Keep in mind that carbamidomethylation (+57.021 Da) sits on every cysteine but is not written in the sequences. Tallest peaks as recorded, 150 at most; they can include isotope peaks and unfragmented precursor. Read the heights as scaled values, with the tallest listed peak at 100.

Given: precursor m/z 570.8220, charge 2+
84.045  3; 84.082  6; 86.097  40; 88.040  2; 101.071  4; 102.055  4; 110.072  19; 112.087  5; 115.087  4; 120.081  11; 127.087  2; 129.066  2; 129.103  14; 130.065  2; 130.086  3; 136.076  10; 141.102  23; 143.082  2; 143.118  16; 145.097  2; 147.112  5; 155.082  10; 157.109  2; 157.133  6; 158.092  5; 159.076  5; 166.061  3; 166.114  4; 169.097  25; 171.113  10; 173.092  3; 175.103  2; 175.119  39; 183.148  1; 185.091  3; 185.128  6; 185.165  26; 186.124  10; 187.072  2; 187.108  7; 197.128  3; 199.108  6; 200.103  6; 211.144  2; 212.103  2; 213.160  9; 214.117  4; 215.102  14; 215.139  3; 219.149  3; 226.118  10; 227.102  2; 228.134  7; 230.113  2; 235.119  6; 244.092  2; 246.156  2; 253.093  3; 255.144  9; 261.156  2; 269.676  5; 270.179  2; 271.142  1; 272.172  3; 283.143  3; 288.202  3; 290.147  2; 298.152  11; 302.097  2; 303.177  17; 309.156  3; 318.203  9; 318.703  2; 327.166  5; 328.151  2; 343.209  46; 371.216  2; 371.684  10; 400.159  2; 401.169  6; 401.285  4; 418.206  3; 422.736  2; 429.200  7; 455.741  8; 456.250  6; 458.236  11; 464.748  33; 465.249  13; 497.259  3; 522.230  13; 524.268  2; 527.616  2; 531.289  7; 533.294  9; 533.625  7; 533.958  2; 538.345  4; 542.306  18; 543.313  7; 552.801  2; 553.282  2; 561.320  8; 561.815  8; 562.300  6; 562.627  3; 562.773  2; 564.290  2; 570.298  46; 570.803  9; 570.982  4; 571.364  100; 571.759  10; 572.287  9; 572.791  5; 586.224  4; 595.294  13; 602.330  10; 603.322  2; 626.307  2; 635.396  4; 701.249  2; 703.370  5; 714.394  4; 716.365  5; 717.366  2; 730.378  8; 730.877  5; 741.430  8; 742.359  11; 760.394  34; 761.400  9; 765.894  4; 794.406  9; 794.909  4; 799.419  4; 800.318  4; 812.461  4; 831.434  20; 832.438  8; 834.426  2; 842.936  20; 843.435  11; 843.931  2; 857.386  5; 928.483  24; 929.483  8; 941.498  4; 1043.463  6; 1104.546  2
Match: IVPAGTALDGAR
Estimated confidence: high
Mods: none
Precursor mass error: -0.4 ppm
Matched intensity: 28%
Bond coverage: 10 of 11
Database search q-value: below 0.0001
Source protein: enoyl-CoA hydratase (FRAAL4765, Q0RGI1)
Measured neutral mass: 1139.629 Da
Stretches of unproven order: I1-V2
Peak labels:
- y(1), 175.12
- y(2), 246.16
- y(3), 303.18
- y(4), 418.21
- y(5), 531.29
- y(6), 602.33
- y(7), 703.37
- y(8), 760.39
- y(9), 831.43
- y(10), 928.48
- y(10)²⁺, 464.75
- b(2), 213.16
- y(1)-H2O, 157.11
- y(1)-NH3, 158.09
- y(10)-H2O²⁺, 455.74
- a(2), 185.17
- internal AGT-H2O, 212.10
- internal PAG, 226.12
- internal AGT, 230.11
- internal DGA, 244.09
- internal PAGT, 327.17
- L/I immonium, 86.10
- D immonium, 88.04
- R-NH3 immonium, 112.09
- y(10)²⁺ iso1, 465.25
- y(8) iso1, 761.40
- y(9) iso1, 832.44
- y(10) iso1, 929.48

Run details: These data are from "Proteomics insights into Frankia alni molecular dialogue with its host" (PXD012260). In terms of species, the sample is from Frankia alni ACN14a. The sample: strain: ACN14a. Protease for the digest: trypsin. Recorded on Q Exactive.